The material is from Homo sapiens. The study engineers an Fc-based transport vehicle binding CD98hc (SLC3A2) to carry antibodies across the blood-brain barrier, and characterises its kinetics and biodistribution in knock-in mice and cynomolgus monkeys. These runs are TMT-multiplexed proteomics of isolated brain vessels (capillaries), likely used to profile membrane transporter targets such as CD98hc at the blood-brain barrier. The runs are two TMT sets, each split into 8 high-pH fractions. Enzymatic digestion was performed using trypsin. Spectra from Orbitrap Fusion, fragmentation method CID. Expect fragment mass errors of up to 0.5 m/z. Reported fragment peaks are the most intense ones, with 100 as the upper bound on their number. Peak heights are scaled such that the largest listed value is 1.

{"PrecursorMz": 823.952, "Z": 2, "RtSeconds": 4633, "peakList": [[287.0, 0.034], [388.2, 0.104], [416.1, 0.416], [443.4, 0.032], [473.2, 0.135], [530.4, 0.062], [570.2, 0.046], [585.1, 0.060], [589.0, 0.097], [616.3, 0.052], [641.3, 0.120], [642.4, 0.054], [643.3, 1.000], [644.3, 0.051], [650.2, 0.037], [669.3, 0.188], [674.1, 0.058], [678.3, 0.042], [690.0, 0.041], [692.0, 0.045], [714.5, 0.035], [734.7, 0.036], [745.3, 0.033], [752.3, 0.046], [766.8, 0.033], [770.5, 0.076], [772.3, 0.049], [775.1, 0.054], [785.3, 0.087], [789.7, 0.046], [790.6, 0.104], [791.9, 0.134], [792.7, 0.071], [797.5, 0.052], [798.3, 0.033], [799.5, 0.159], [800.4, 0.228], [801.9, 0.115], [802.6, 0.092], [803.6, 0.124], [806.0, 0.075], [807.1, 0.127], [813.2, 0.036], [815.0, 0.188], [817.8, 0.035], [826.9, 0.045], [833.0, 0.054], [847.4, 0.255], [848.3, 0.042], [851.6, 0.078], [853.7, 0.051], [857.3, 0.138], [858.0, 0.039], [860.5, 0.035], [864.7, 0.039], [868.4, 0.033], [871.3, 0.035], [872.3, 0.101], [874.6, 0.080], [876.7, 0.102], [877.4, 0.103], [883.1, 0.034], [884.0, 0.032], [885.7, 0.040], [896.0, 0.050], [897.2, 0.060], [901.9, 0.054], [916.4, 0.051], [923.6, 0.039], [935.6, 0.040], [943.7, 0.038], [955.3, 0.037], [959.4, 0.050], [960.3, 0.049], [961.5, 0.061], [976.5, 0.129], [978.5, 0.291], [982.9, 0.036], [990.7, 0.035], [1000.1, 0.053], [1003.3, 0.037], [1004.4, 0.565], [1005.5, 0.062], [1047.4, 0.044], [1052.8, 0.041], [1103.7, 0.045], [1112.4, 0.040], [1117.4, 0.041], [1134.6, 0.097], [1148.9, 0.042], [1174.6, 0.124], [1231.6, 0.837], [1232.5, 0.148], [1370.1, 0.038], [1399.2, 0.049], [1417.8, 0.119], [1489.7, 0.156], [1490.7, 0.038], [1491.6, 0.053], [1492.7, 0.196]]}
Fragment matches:
473.2: y2 +PK(+229.16)
530.4: y3 +G
643.3: y4 +P(+15.99)
790.6: y5 +F
847.4: y6 +G
978.5: y7 +M
1134.6: y9 +GV
1231.6: y10 +P
616.3: y10²⁺
287.0: b1 +(+229.16)-G
416.1: b2 +Q(+0.98)
669.3: b5 +PGV
800.4: b6 +M
857.3: b7 +G
1004.4: b8 +F
1117.4: b9 +P(+15.99)
1174.6: b10 +G
961.5: y7-NH3
388.2: a2
641.3: a5
976.5: a8
815.0: precursor-H2O²⁺
644.3: y4 M+1
848.3: y6 M+1
1005.5: b8 M+1
1232.5: y10 M+1
Peptide matches:
  (+229.16)-GQ(+0.98)PGVMGFP(+15.99)GPK(+229.16) - almost certain
Modified residues: a TMT 6/10/11-plex tag on the N-terminus, deamidation on Q2, oxidation on P9 and a TMT 6/10/11-plex tag on K12; Elemental formula: C69[13C]8H121N15[15N]2O20S; Calculated monoisotopic mass: 1645.8904 Da; Intensity explained: 55%; Cleavages seen: 9 of 11; Residues the ladder does not order: G4-V5, P11-K12